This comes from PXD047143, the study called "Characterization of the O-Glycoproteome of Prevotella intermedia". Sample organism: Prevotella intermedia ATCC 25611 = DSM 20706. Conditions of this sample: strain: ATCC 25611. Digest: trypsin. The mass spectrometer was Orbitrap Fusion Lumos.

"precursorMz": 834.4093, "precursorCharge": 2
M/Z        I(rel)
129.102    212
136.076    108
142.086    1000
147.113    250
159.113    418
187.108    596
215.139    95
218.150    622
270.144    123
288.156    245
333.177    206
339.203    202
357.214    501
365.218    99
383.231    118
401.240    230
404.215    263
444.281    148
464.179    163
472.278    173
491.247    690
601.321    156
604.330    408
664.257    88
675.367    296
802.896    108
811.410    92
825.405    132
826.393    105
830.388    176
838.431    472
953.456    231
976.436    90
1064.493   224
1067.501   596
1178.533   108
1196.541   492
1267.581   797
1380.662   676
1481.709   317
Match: K[Carboxymethyl]TLAENDYALSADAK [70%]; [Carboxymethyl]-KTLAENDYALSADAK [5%]
Same sequence; the site is what is uncertain.
Neutral mass: 1666.804 Da
Peaks accounted for, assuming the first:
m/z 147.113: y1
m/z 218.150: y2
m/z 333.177: y3
m/z 404.215: y4
m/z 491.247: y5
m/z 604.330: y6
m/z 675.367: y7
m/z 838.431: y8
m/z 953.456: y9
m/z 1067.501: y10
m/z 1196.541: y11
m/z 1267.581: y12
m/z 1380.662: y13
m/z 1481.709: y14
m/z 288.156: b2
m/z 401.240: b3
m/z 472.278: b4
m/z 601.321: b5
m/z 830.388: b7
m/z 1064.493: b9
m/z 129.102: y1-H2O
m/z 1178.533: y11-H2O
m/z 270.144: b2-H2O
m/z 383.231: b3-H2O
m/z 159.113: a1
m/z 444.281: a4
m/z 825.405: precursor-H2O²⁺
m/z 215.139: TL internal
m/z 464.179: NDYA internal
m/z 136.076: immonium Y